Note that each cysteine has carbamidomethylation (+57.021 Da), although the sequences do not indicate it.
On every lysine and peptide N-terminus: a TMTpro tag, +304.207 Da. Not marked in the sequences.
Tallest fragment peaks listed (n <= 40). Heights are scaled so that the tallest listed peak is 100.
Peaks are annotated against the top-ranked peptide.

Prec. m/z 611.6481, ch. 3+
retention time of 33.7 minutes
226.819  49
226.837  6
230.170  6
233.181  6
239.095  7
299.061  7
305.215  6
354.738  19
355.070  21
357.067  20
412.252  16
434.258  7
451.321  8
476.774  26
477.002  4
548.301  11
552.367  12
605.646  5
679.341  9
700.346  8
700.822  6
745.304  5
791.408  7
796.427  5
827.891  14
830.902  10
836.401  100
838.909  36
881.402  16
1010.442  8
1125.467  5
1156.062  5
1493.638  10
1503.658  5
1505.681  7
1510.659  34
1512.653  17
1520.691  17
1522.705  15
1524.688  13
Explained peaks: y1 451.32 | y2 552.37 | y3++ 354.74 | y4++ 412.25 | y5++ 476.77 | y9++ 700.35 | b1 434.26 | b2 548.30 | b3 679.34 | b5 881.40 | b6 1010.44 | b7 1125.47 | precursor-H2O+++ 605.65 | tag ion 305.22
ID: ENMSDEDRTK, high, 99%
Modifications: only the fixed ones
Calculated monoisotopic mass: 1831.9231 Da
Precursor mass error: -0.4 ppm
Share of listed intensity explained: 26%
Bond coverage: 8 of 9
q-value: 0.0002
Source protein: Uncharacterized protein (Bd0095, Q6MRI4)

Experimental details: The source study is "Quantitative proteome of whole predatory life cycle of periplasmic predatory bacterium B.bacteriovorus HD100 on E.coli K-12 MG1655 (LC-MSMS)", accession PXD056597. The sample is from Bdellovibrio bacteriovorus HD100. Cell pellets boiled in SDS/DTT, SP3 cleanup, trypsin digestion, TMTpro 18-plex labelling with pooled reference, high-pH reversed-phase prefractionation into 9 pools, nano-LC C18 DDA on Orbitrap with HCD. Sample details: strain: HD100 and K-12 MG1655; material: cell pellet; genotype: wild type; medium: Ca/HEPES buffer. Protease for the digest: trypsin. Acquisition was done on Orbitrap Fusion Lumos.